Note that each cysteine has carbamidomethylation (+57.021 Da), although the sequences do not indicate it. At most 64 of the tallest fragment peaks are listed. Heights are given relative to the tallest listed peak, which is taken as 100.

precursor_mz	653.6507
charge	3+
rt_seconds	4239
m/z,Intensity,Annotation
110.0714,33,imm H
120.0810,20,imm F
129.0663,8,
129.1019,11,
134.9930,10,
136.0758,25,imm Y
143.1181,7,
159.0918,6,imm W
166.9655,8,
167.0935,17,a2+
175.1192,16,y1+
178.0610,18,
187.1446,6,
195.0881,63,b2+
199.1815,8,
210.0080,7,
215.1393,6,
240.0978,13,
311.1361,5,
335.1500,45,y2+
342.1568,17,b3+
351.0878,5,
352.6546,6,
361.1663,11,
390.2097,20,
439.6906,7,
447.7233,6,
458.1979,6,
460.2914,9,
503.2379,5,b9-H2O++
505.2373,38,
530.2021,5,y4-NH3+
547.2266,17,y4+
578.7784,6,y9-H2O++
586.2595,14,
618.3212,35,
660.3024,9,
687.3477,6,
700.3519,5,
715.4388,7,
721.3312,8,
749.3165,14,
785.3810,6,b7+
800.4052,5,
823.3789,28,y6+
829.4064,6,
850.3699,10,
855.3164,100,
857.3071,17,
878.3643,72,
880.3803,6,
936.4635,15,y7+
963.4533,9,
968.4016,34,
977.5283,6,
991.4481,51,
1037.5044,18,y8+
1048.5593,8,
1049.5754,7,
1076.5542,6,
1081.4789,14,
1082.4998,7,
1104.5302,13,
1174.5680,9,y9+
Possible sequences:
1. GHFLSGWHTIYLPDCR (very high)
Mods: only the fixed ones
Precursor mass error: +2.3 ppm
Matched intensity: 34%
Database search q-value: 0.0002
Protein match: Ficolin-2 (FCN2, Q15485)
Protein positions: 112-127

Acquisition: Sample organism: Homo sapiens. Recorded for this sample: material: hemodialysis membrane eluate; clinical group: end stage renal disease; treatment: hemodialysis; extract: chaotropic buffer elution; time: day 5; method: Orbitrap Exploris 480 with FAIMS. Peptides were produced with trypsin as the protease. MS2 fragmentation method: HCD.